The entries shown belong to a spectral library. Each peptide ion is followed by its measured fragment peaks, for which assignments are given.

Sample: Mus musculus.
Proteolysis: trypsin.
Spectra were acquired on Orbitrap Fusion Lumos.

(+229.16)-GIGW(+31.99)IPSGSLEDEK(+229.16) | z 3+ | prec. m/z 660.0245
mz 102.055; int 12; annotation immonium E
mz 110.071; int 9
mz 120.081; int 15
mz 136.075; int 7
mz 167.081; int 9
mz 168.076; int 6
mz 178.325; int 25
mz 184.108; int 100
mz 185.092; int 6
mz 194.092; int 7
mz 199.108; int 7
mz 212.103; int 88
mz 213.087; int 7
mz 227.102; int 18
mz 230.170; int 51; annotation tag ion
mz 241.082; int 8
mz 259.092; int 6
mz 270.108; int 7
mz 356.145; int 18
mz 376.276; int 41; annotation y1
mz 385.135; int 13
mz 438.198; int 10
mz 457.297; int 10; annotation b3
mz 487.182; int 7
mz 487.308; int 10; annotation y2-H2O
mz 504.335; int 12
mz 505.318; int 15; annotation y2
mz 540.299; int 7
mz 554.800; int 8
mz 567.241; int 18
mz 588.356; int 7
mz 610.831; int 6
mz 615.822; int 8
mz 617.419; int 6
mz 620.346; int 17; annotation y3
mz 624.829; int 40
mz 627.403; int 6
mz 632.361; int 7
mz 646.349; int 19
mz 655.398; int 9
mz 657.356; int 24; annotation b4-H2O
mz 675.367; int 9; annotation b4
mz 681.413; int 23
mz 724.456; int 20
mz 731.378; int 6; annotation y4-H2O
mz 749.388; int 9; annotation y4
mz 752.451; int 30
mz 761.408; int 7
mz 770.440; int 13; annotation b5-H2O
mz 788.450; int 9; annotation b5
mz 844.423; int 8
mz 882.496; int 7
mz 890.445; int 11
mz 908.510; int 7
mz 915.461; int 7
mz 1009.558; int 11
mz 1011.540; int 7; annotation b8-H2O
mz 1036.552; int 13
mz 1037.554; int 38
mz 1079.594; int 6
mz 1080.595; int 28
mz 1093.554; int 6; annotation y8
mz 1107.588; int 14
mz 1108.591; int 53
Est. probability: 0.90

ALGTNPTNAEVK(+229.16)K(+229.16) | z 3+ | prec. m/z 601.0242
mz 141.066; int 6; annotation int(GT-H2O)
mz 157.133; int 23; annotation a2
mz 159.076; int 2; annotation int(GT)
mz 171.113; int 3; annotation int(LG)
mz 178.324; int 3
mz 185.128; int 12; annotation b2
mz 199.107; int 2; annotation int(PT)
mz 212.103; int 2; annotation int(NP)
mz 216.098; int 2; annotation int(TN)
mz 230.170; int 13; annotation tag ion
mz 237.123; int 4
mz 242.150; int 5; annotation b3
mz 254.150; int 2
mz 255.108; int 4; annotation int(GTN-H2O)
mz 273.119; int 3; annotation int(GTN)
mz 313.151; int 2; annotation int(TNP)
mz 325.187; int 3; annotation b4-H2O
mz 331.254; int 4
mz 343.197; int 3; annotation b4
mz 367.270; int 4; annotation y2(2+)
mz 376.275; int 8; annotation y1
mz 394.208; int 4
mz 412.219; int 4
mz 416.804; int 8; annotation y3(2+)
mz 422.203; int 2
mz 439.229; int 2; annotation b5-H2O
mz 448.946; int 6
mz 475.610; int 2
mz 475.943; int 3
mz 481.325; int 12; annotation y4(2+)
mz 516.844; int 16; annotation y5(2+)
mz 562.677; int 7
mz 568.352; int 2
mz 568.681; int 11
mz 573.865; int 20; annotation y6(2+)
mz 574.682; int 3
mz 595.334; int 5
mz 615.384; int 3; annotation y7-H2O(2+)
mz 624.389; int 18; annotation y7(2+)
mz 629.381; int 4
mz 629.879; int 5
mz 663.910; int 5; annotation y8-H2O(2+)
mz 664.408; int 7; annotation y8-NH3(2+)
mz 672.915; int 83; annotation y8(2+)
mz 673.417; int 100; annotation y8(2+) iso1
mz 686.895; int 3
mz 687.396; int 5
mz 721.424; int 4; annotation y9-NH3(2+)
mz 721.925; int 4; annotation y9-NH3(2+) iso1
mz 729.937; int 13; annotation y9(2+)
mz 730.438; int 19; annotation y9(2+) iso1
mz 733.533; int 4; annotation y2
mz 780.962; int 3
mz 799.966; int 2; annotation y11-H2O(2+)
mz 800.463; int 5; annotation y11-NH3(2+)
mz 808.971; int 10; annotation y11(2+)
mz 809.472; int 18; annotation y11(2+) iso1
mz 832.601; int 2; annotation y3
mz 961.642; int 3; annotation y4
mz 1032.679; int 3; annotation y5
mz 1146.721; int 2; annotation y6
mz 1186.695; int 2
mz 1187.696; int 6
mz 1190.706; int 7
Est. probability: 0.99